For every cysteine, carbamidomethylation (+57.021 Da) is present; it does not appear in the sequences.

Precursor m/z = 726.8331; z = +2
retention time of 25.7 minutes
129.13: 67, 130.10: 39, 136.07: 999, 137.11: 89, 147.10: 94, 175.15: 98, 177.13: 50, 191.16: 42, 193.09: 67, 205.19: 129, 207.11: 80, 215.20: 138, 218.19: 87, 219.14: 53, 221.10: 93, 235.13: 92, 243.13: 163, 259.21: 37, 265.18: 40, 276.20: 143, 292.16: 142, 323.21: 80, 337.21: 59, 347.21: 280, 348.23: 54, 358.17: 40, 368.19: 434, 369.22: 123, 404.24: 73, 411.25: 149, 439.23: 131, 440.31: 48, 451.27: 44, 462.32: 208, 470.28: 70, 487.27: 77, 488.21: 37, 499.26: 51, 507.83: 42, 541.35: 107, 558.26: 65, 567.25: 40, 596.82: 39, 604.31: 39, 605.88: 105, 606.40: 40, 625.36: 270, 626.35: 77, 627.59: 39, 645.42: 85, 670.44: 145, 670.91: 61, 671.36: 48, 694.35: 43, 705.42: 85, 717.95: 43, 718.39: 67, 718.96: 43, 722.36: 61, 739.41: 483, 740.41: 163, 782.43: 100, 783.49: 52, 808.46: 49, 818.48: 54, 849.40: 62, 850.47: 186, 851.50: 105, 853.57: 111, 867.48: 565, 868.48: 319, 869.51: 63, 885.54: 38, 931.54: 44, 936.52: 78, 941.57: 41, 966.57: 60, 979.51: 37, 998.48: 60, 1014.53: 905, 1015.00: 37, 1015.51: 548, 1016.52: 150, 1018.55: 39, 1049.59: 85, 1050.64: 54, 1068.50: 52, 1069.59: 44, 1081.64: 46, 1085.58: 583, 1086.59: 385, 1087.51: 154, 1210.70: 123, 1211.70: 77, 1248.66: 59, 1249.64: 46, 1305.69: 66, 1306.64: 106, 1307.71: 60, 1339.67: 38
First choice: FGYAFQNYDATR, confident, 99%
PTMs: none
Theoretical neutral mass: 1451.6470 Da
Matched intensity: 59%
Bond coverage: 11 of 11
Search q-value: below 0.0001
Organism: Nitrosopumilus maritimus
Ion assignments: 136.07: Y immonium; 1014.53: y8; 1085.58: y9; 867.48: y7; 739.41: y6; 368.19: b3; 1086.59: y9 iso1; 868.48: y7 iso1; 347.21: y3; 625.36: y5; 462.32: y4; 850.47: y7-NH3; 740.41: y6 iso1; 411.25: a4; 276.20: y2; 439.23: b4; 205.19: b2; 369.22: b3 iso1; 851.50: y7-NH3 iso1; 175.15: y1; 626.35: y5 iso1; 1305.69: y11; 558.26: a5; 849.40: y7-H2O; 722.36: y6-NH3; 1248.66: y10; 1068.50: y9-NH3; 177.13: a2; 440.31: b4 iso1; 1249.64: y10 iso1; 1069.59: y9-NH3 iso1; 717.95: p-H2O^2; 507.83: y8^2; 259.21: y2-NH3

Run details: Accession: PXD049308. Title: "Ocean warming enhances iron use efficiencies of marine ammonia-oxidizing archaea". Taxonomy: Nitrosopumilus maritimus SCM1. The study asks how growth temperature and iron availability interact to shape iron requirements and iron use efficiency in the marine ammonia-oxidizing archaeon Nitrosopumilus maritimus SCM1. Cultures were grown at 23, 27 and 32 °C under low-iron (250 nM) and high-iron (1.25 µM) conditions, and whole-cell proteomes were compared. The sample: strain: SCM1; material: whole cells; medium: trace metal clean medium with 1 mM ammonia. The proteins underwent trypsin digestion. The mass spectrometer was Orbitrap Fusion. Fragment tolerance: 0.5 m/z.